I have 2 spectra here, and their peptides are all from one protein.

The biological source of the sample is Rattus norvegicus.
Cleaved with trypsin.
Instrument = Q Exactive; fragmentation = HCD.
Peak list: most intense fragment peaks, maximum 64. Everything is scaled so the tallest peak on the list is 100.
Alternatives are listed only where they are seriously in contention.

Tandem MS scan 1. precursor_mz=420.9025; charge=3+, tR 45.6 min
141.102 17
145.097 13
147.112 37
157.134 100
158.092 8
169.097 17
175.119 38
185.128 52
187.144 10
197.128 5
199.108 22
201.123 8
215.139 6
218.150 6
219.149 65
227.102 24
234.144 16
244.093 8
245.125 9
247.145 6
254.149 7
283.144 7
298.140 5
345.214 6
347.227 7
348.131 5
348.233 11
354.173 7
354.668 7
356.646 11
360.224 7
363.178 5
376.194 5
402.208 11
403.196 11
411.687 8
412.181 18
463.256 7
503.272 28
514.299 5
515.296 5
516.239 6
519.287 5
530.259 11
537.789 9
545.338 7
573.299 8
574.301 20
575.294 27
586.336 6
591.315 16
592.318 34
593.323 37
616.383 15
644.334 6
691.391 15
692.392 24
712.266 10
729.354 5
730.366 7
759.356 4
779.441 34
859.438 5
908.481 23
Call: ALAPEYAK(+57.02)AAAK, 0.90
Identified fragments:
- y3++, 145.097
- y1, 147.112
- a2, 157.134
- b2, 185.128
- y2-NH3, 201.123
- y2, 218.150
- internal APE, 298.140
- y4, 360.224
- y9++, 503.272
- y5, 545.338
- y6, 616.383
- y7, 779.441
- y8, 908.481

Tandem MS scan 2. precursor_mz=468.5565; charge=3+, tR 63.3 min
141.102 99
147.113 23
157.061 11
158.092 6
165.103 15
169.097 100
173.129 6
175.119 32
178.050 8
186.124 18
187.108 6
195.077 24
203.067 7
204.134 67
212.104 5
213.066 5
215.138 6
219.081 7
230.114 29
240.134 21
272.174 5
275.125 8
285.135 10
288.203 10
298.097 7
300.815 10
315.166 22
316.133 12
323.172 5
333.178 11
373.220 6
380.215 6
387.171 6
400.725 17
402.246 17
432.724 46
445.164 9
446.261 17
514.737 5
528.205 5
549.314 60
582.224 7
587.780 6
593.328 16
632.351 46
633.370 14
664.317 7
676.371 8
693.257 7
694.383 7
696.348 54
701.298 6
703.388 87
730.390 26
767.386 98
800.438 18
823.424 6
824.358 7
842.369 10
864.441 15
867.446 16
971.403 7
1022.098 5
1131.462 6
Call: TQFC(+57.02)HHFLEGK, 0.99
Identified fragments:
- y1, 147.113
- y2-H2O, 186.124
- y2-NH3, 187.108
- y2, 204.134
- b2-H2O, 212.104
- b2, 230.114
- y3-H2O, 315.166
- y3, 333.178
- y4, 446.261
- y9++, 587.780
- y5, 593.328
- y6, 730.390
- y7, 867.446

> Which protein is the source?
Protein disulfide-isomerase (P4hb, P04785).

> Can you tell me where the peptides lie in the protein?
ALAPEYAKAAAK (60-71), TQFCHHFLEGK (342-352).

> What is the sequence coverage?
Coverage 5% (23/509 residues).